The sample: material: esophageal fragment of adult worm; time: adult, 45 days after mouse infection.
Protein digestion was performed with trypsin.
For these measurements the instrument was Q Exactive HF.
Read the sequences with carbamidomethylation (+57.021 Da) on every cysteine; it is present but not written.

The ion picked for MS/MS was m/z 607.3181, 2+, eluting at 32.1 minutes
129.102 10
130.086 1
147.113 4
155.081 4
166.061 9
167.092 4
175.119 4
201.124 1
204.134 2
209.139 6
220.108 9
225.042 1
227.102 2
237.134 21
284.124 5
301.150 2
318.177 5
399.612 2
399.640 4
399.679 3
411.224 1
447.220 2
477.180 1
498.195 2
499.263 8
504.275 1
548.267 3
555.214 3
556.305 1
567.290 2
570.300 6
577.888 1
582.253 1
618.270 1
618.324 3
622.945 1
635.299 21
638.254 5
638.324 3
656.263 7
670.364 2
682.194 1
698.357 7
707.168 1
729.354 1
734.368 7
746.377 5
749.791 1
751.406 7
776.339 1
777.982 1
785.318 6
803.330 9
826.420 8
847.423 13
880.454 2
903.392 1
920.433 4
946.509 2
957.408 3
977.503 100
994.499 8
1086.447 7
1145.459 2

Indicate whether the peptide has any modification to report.
Negative.

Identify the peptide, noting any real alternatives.
VHPELAYATGR
Estimated confidence: 99%

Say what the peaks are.
y(9) 977.503, b(2) 237.134, y(7) 751.406, a(2) 209.139, y(1) 175.119, y(6) 638.324, y(8) 880.454, y(5) 567.290, int. PELA 411.224
Another precursor seems to contribute: IRNDAQQFTQNETVR (3+, m/z 607.31): b(4) 499.263, y(4) 504.275, b(5) 570.300, y(5) 618.324, b(6) 698.357, y(6) 746.377, b(7) 826.420, y(7) 847.423, y(8) 994.499